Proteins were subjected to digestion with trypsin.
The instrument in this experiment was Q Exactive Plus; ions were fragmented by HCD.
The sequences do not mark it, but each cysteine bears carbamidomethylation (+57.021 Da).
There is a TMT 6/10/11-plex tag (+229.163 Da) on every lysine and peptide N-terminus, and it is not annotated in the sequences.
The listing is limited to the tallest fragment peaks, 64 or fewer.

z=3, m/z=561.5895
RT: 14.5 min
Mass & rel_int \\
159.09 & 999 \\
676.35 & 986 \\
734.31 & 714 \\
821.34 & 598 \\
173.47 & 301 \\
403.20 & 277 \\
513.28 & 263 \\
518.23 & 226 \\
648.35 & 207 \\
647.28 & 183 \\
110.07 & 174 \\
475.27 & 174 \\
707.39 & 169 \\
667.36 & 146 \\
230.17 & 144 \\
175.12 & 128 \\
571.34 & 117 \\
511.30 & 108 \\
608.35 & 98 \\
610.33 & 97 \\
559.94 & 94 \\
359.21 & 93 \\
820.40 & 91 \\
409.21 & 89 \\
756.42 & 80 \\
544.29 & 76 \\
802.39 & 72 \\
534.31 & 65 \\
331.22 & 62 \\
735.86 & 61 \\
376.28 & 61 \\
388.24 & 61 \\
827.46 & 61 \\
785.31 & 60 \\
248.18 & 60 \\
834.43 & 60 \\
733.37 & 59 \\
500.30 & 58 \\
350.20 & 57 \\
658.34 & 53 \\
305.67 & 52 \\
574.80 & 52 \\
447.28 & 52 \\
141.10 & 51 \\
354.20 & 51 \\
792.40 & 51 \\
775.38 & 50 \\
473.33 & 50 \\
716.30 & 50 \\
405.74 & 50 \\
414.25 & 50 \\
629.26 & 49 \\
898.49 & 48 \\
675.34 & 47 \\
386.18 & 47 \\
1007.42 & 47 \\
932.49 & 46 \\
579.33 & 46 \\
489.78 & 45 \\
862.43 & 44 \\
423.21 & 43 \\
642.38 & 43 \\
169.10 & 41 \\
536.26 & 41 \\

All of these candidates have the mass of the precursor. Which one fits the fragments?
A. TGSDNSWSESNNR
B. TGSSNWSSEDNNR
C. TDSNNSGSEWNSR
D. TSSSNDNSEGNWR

The peptide is TGSSNWSSEDNNR (B). Matched b and y ions per candidate: 5 for A, 12 for B, 2 for C and 2 for D.

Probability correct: 99%
What each peak is: W immonium 159.09, b5 676.35, y6 734.31, y7 821.34, y3 403.20, y4 518.23, a5 648.35, y5 647.28, b3 475.27, tag ion 230.17, y1 175.12, b4-H2O 544.29, b1 331.22, b2 388.24, a6 834.43, b5-H2O 658.34, a3 447.28, y6-H2O 716.30, y5-H2O 629.26, y3-NH3 386.18, y8 1007.42, b6 862.43